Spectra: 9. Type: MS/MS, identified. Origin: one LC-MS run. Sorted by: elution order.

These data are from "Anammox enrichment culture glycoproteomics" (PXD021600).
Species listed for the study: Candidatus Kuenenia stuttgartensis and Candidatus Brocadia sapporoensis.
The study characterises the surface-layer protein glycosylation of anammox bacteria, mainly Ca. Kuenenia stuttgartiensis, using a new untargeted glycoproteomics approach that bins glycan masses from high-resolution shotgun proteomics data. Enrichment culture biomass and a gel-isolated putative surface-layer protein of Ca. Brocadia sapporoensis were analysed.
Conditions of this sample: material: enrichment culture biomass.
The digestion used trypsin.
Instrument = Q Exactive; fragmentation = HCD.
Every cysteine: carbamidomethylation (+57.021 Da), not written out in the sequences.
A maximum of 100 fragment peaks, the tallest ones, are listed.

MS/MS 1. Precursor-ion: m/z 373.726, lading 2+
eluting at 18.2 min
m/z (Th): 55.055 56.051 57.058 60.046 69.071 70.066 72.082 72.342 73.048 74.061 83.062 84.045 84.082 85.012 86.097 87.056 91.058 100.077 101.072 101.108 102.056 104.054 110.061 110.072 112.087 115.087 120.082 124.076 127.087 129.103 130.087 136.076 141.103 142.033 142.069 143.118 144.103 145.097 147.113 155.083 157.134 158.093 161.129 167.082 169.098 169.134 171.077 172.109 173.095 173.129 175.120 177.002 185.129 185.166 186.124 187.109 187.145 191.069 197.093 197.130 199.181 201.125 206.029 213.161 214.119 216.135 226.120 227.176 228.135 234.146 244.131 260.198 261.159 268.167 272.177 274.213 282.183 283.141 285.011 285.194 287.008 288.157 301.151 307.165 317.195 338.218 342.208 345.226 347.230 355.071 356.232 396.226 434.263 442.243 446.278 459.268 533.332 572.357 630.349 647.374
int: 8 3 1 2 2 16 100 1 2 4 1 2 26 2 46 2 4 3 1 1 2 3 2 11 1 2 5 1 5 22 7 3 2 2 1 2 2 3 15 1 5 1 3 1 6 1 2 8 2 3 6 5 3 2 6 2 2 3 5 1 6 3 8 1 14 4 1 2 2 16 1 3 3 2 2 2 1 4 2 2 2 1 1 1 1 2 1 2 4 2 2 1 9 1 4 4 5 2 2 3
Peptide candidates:
#1 VNVSLSK - very strong
Peaks accounted for:
147.11  y1
234.15  y2
347.23  y3
434.26  y4
533.33  y5
647.37  y6
214.12  b2
129.10  y1-H2O
130.09  y1-NH3
216.14  y2-H2O
630.35  y6-NH3
197.09  b2-NH3
186.12  a2
285.19  a3
169.10  int. VS-H2O
173.13  int. SL-CO
187.11  int. VS
201.13  int. SL
283.14  int. NVS-H2O
288.16  int. SLS
301.15  int. NVS
60.05  imm(S)
72.08  imm(V)
84.08  imm(K-NH3)
86.10  imm(L/I)
87.06  imm(N)
101.11  imm(K)

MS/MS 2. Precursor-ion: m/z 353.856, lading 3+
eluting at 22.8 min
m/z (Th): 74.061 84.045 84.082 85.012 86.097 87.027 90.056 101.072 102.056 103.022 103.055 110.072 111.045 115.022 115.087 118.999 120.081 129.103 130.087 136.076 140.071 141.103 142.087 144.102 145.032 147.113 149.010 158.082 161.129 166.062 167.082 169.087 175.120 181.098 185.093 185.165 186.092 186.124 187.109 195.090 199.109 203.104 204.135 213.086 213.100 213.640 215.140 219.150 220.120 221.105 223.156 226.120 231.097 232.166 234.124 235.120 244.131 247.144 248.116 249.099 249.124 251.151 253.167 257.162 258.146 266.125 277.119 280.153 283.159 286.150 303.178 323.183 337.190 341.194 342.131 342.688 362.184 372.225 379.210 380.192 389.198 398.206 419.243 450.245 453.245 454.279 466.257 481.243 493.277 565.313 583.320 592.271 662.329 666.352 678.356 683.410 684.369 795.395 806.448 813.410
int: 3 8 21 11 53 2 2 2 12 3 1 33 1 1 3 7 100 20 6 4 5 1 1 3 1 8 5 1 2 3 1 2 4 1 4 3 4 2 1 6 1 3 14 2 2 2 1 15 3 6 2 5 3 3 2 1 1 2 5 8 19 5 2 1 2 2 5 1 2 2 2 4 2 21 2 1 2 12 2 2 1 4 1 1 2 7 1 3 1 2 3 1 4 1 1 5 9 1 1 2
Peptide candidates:
#1 VFETEIHGK - very strong
Peaks accounted for:
147.11  y1
74.06  y1²⁺
204.14  y2
341.19  y3
454.28  y4
583.32  y5
684.37  y6
342.69  y6²⁺
813.41  y7
247.14  b2
129.10  y1-H2O
130.09  y1-NH3
186.12  y2-H2O
187.11  y2-NH3
323.18  y3-H2O
565.31  y5-H2O
283.16  y5-H2O²⁺
666.35  y6-H2O
795.40  y7-H2O
398.21  y7-H2O²⁺
219.15  a2
195.09  int. HG
203.10  int. ET-CO
213.09  int. ET-H2O
223.16  int. IH-CO
231.10  int. ET
249.12  int. FE-CO
251.15  int. IH
277.12  int. FE
362.18  int. EIH-H2O
380.19  int. EIH
481.24  int. TEIH
84.05  imm(E-H2O)
84.08  imm(K-NH3)
86.10  imm(L/I)
102.06  imm(E)
110.07  imm(H)
120.08  imm(F)

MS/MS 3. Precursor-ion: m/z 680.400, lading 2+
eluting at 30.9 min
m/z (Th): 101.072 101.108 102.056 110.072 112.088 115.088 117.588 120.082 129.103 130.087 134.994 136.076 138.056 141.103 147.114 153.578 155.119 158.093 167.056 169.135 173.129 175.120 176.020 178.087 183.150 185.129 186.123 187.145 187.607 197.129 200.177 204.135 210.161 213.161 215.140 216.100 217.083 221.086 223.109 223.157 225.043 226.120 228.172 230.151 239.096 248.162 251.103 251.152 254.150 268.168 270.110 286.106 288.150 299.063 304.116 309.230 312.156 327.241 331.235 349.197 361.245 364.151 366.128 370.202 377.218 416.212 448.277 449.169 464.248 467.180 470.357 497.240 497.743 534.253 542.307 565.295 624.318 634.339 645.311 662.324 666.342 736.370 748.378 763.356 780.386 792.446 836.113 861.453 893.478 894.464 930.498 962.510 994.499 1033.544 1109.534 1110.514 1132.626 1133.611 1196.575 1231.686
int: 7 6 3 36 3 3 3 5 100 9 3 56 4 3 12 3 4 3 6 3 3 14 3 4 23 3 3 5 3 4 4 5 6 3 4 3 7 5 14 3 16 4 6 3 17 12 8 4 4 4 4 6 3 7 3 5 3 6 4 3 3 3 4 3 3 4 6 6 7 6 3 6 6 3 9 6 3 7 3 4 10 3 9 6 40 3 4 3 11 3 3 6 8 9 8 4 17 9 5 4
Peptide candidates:
#1 KVVATINGESITK - very strong
Peaks accounted for:
147.11  y1
248.16  y2
361.25  y3
448.28  y4
634.34  y6
748.38  y7
861.45  y8
962.51  y9
1033.54  y10
1132.63  y11
1231.69  y12
228.17  b2
327.24  b3
129.10  y1-H2O
130.09  y1-NH3
230.15  y2-H2O
210.16  b2-H2O
309.23  b3-H2O
101.11  a1
200.18  a2
102.06  imm(E)

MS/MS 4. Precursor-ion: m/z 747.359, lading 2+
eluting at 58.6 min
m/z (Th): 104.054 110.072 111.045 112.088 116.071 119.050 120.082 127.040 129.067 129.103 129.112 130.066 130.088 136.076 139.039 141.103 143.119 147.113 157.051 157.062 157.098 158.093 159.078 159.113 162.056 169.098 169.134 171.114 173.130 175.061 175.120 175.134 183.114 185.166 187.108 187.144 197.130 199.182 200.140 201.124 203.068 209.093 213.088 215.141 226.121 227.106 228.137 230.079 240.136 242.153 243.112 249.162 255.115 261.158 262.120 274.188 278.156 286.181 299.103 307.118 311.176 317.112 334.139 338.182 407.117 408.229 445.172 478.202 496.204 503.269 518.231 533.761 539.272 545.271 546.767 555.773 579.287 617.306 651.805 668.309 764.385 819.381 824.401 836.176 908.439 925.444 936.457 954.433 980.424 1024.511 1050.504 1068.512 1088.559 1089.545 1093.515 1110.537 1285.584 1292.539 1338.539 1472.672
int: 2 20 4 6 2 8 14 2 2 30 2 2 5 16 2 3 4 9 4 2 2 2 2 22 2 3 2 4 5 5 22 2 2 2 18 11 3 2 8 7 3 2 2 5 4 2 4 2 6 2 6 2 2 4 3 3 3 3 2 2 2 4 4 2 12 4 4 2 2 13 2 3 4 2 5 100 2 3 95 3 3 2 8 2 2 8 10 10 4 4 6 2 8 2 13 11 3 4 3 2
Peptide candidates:
#1 SDNQITAFNPGAMK - strong
Peaks accounted for:
147.11  y1
278.16  y2
503.27  y5
617.31  y6
764.39  y7
203.07  b2
317.11  b3
445.17  b4
129.10  y1-H2O
130.09  y1-NH3
299.10  b3-H2O
104.05  imm(M)
120.08  imm(F)

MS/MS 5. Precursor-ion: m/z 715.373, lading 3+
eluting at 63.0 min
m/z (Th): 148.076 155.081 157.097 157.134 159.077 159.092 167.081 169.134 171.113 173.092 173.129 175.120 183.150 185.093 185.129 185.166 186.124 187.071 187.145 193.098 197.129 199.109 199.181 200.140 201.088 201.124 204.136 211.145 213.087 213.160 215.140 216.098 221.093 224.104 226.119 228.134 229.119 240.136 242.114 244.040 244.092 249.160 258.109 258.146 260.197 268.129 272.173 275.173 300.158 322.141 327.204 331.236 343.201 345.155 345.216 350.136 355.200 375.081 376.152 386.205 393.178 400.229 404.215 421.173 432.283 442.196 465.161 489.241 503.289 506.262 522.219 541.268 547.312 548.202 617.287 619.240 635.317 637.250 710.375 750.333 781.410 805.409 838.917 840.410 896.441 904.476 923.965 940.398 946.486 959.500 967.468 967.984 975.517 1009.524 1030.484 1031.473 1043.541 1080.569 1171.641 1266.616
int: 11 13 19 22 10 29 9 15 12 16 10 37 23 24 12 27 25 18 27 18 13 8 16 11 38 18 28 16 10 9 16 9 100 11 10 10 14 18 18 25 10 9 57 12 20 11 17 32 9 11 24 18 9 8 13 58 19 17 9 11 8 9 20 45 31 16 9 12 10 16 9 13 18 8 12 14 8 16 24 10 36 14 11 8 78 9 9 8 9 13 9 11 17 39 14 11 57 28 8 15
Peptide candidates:
#1 LPSGIFDNEKPSQEVVEAGK - strong
Peaks accounted for:
204.14  y2
275.17  y3
404.22  y4
503.29  y5
946.49  y9
1043.54  y10
1171.64  y11
838.92  y15²⁺
923.97  y17²⁺
211.15  b2
355.20  b4
186.12  y2-H2O
258.15  y3-NH3
386.21  y4-H2O
183.15  a2
327.20  a4

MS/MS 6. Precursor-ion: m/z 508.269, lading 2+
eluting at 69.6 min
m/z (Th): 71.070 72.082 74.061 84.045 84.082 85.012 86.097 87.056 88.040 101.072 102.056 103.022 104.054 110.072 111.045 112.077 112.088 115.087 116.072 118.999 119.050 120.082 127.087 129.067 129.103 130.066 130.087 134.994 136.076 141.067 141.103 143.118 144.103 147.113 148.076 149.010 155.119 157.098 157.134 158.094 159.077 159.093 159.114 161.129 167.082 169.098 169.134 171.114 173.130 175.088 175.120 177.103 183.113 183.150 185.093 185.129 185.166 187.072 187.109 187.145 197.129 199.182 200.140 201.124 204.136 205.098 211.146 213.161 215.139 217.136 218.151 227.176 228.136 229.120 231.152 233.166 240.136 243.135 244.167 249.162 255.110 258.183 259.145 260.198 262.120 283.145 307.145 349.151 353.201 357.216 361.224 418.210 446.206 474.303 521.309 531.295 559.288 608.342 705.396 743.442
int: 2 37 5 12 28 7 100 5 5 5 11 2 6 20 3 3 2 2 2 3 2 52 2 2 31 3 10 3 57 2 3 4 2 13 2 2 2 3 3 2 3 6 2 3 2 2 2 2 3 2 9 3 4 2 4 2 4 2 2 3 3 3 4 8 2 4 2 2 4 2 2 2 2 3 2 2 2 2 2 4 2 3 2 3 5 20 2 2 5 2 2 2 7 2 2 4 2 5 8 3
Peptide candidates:
#1 YFPSFNIK - strong
Peaks accounted for:
147.11  y1
260.20  y2
521.31  y4
608.34  y5
705.40  y6
353.20  y6²⁺
129.10  y1-H2O
130.09  y1-NH3
357.22  y3-NH3
283.15  a2
157.10  int. PS-CO
167.08  int. PS-H2O
185.09  int. PS
200.14  int. NI-CO
228.14  int. NI
262.12  int. FN
349.15  int. SFN
446.21  int. PSFN
559.29  int. PSFNI
84.08  imm(K-NH3)
86.10  imm(L/I)
87.06  imm(N)
120.08  imm(F)
136.08  imm(Y)

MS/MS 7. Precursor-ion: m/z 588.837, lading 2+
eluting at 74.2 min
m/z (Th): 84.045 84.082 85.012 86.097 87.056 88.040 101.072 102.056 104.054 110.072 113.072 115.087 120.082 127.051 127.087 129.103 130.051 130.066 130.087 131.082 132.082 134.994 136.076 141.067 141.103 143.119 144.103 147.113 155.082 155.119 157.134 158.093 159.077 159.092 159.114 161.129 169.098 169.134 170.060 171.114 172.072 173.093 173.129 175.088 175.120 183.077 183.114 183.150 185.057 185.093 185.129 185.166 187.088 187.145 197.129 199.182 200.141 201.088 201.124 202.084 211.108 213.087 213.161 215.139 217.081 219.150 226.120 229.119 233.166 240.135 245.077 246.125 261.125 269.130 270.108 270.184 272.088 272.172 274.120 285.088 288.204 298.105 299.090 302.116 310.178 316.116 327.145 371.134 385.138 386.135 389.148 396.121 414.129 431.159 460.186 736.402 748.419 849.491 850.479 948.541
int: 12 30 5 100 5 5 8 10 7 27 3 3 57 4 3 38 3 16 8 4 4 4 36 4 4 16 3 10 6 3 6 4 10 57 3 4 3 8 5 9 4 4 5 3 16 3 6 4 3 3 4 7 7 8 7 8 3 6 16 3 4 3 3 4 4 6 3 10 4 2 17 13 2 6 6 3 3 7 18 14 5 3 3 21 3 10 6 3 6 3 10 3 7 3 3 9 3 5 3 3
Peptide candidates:
#1 EVVLGYVEIR - strong
Peaks accounted for:
175.12  y1
288.20  y2
736.40  y6
849.49  y7
229.12  b2
158.09  y1-NH3
211.11  b2-H2O
310.18  b3-H2O
102.06  a1
201.12  a2
270.18  int. VLG
84.05  imm(E-H2O)
86.10  imm(L/I)
136.08  imm(Y)

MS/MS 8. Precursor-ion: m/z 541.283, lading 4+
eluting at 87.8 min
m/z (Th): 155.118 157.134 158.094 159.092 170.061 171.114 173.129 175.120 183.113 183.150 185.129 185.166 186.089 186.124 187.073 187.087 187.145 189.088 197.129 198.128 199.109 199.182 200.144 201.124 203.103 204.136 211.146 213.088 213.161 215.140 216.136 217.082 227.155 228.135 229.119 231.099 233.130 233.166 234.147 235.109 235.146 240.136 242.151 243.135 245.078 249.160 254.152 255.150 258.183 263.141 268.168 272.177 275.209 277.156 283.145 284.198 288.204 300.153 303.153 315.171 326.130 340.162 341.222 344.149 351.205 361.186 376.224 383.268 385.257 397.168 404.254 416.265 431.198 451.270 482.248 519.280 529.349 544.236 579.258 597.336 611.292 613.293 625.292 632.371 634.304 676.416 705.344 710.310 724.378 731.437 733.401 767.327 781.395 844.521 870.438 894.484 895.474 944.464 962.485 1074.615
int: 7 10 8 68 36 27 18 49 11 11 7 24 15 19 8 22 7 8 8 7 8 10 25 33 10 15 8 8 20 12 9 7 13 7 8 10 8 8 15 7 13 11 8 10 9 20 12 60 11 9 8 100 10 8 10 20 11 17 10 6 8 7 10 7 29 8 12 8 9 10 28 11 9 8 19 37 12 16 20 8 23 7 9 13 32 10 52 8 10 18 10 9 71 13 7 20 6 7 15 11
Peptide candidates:
#1 MGHAFPYANVTEIVDEIKK - strong
Peaks accounted for:
275.21  y2
632.37  y5
731.44  y6
844.52  y7
1074.62  y9
326.13  b3
397.17  b4
544.24  b5
944.46  b17²⁺
258.18  y2-NH3

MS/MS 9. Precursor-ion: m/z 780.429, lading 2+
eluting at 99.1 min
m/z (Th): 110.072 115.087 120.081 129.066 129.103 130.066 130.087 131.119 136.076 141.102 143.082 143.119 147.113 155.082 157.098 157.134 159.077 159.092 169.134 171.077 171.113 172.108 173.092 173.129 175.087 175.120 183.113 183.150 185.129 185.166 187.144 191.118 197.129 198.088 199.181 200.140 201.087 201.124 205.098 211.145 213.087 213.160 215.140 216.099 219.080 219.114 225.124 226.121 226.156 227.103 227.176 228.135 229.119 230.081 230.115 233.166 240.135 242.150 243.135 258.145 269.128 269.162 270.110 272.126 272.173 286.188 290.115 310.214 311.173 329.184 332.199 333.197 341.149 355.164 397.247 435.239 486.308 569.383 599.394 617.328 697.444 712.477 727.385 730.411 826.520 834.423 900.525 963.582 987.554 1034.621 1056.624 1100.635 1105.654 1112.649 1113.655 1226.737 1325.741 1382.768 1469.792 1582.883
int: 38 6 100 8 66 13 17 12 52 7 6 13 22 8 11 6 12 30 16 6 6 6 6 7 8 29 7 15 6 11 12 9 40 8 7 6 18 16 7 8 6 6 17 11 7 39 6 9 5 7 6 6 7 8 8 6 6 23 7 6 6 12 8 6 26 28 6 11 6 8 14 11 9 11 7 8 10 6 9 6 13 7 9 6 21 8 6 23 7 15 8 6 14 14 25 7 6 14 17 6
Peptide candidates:
#1 LTNMLSGILENNLK - strong
Peaks accounted for:
147.11  y1
617.33  y5
730.41  y6
900.53  y8
987.55  y9
1100.64  y10
215.14  b2
329.18  b3
129.10  y1-H2O
130.09  y1-NH3
197.13  b2-H2O
311.17  b3-H2O
187.14  a2
Likely interfering peptide: FALLGGTSIGAPALLR (2+), giving y1 175.12, b2 219.11, b3 332.20, y5 569.38, y7 697.44, y12 1112.65